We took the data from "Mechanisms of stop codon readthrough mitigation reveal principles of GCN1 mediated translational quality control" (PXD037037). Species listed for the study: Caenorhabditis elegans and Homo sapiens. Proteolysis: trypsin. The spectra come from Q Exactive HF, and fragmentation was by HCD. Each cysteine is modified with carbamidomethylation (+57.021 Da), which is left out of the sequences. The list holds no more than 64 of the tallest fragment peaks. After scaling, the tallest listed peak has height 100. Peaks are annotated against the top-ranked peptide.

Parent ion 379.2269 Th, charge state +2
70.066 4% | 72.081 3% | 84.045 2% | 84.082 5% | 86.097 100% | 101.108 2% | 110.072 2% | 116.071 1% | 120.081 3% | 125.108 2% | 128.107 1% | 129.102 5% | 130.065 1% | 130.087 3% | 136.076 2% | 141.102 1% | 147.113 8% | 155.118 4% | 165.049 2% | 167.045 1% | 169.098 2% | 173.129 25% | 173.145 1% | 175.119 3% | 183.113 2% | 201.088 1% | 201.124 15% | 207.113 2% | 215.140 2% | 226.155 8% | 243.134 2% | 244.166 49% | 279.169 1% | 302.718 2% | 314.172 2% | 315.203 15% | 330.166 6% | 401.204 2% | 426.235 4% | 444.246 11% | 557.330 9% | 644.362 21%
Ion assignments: y1+ 147.113 | y2+ 244.166 | y3+ 315.203 | y4+ 444.246 | y5+ 557.330 | y5++ 279.169 | y6+ 644.362 | b2+ 201.124 | y1-H2O+ 129.102 | y1-NH3+ 130.087 | y2-H2O+ 226.155 | y4-H2O+ 426.235 | y6-NH3++ 314.172 | b2-H2O+ 183.113 | a2+ 173.129 | int AP-CO 141.102 | int AP 169.098 | int EA 201.088 | int IE-CO 215.140 | int IE 243.134 | int SIE 330.166 | int SIEA 401.204 | Imm-P 70.066 | Imm-E-H2O 84.045 | Imm-K-NH3 84.082 | Imm-L/I 86.097 | Imm-K 101.108
Peptide candidates:
* LSIEAPK | confident
Modifications: none
Theoretical neutral mass: 756.4382 Da
Precursor error: +1.4 ppm
Intensity explained: 91%
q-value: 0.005
Neutral mass: 756.439 Da
Residues the ladder does not order: none